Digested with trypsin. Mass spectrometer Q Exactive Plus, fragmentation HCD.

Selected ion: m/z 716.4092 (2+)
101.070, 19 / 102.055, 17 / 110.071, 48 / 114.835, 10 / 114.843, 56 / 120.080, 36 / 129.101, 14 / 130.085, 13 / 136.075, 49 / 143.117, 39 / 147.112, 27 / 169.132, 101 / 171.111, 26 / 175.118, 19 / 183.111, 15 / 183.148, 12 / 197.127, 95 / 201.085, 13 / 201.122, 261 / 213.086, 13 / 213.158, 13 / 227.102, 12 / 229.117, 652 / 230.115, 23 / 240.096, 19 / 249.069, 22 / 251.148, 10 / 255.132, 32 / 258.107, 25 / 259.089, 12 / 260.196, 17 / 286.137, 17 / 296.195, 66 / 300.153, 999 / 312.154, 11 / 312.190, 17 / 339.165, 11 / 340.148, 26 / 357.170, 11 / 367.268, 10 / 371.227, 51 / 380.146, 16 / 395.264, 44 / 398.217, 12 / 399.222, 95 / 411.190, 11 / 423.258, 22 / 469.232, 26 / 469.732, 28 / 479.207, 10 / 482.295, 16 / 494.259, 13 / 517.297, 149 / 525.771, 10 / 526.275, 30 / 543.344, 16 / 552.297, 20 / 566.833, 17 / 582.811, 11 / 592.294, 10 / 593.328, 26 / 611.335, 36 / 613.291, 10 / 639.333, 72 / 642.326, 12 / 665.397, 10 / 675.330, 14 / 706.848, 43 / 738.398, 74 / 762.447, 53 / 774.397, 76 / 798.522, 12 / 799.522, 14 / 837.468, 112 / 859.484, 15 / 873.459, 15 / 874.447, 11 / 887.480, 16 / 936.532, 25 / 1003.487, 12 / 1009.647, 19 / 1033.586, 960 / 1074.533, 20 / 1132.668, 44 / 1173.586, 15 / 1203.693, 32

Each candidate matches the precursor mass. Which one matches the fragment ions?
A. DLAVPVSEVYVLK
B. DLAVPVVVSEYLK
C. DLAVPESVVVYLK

B
A count of matched b and y ions gives 12 for A, 15 for B and 12 for C.

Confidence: almost certain, 99%
Fragment ions: y1 147.112, y2 260.196, y3 423.258, y4 552.297, y5 639.333, y6 738.398, y7 837.468, y8 936.532, y9 1033.586, y9^2+ 517.297, y10^2+ 566.833, y11 1203.693, b2 229.117, b3 300.153, b4 399.222, y1-H2O 129.101, y1-NH3 130.085, a2 201.122, a4 371.227, internal AV-CO 143.117, internal VP-CO 169.132, internal AV 171.111, internal VP 197.127, internal VPV 296.195, internal SEY 380.146, internal VPVV 395.264, internal PVVVS 482.295, internal PVVVSE 611.335, E immonium 102.055, Y immonium 136.075